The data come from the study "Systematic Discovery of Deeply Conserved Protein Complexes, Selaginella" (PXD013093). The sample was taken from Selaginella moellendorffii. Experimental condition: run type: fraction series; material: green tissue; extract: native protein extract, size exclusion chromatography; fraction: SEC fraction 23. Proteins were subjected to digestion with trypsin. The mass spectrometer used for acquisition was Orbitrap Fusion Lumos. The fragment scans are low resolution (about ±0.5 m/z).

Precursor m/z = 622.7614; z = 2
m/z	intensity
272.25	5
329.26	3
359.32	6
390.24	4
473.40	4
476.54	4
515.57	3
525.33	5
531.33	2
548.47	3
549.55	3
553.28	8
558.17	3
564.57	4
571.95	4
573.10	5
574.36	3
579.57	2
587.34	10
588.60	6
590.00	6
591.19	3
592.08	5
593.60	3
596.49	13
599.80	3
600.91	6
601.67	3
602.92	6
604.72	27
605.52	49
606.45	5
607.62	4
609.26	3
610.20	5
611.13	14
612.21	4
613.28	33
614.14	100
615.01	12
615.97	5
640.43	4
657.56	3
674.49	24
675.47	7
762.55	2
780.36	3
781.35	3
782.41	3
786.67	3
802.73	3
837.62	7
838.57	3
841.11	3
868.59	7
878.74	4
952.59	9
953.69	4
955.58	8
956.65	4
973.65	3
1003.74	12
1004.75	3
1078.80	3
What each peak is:
mz,ion
272.25,y2+
359.32,y3+
390.24,b3-H2O+
473.40,y4+
553.28,b4-H2O+
587.34,y5+
614.14,precursor-H2O++
640.43,b5-H2O+
674.49,y6+
675.47,y6+ M+1
952.59,y8+
953.69,y8+ M+1
955.58,b8-H2O+
956.65,b8-H2O+ M+1
Suggested sequence: EYDYSNNSPR (99%)
Modifications: none
Monoisotopic mass: 1243.5105 Da
Mass error: -1.8 ppm
Bonds covered: 6 of 9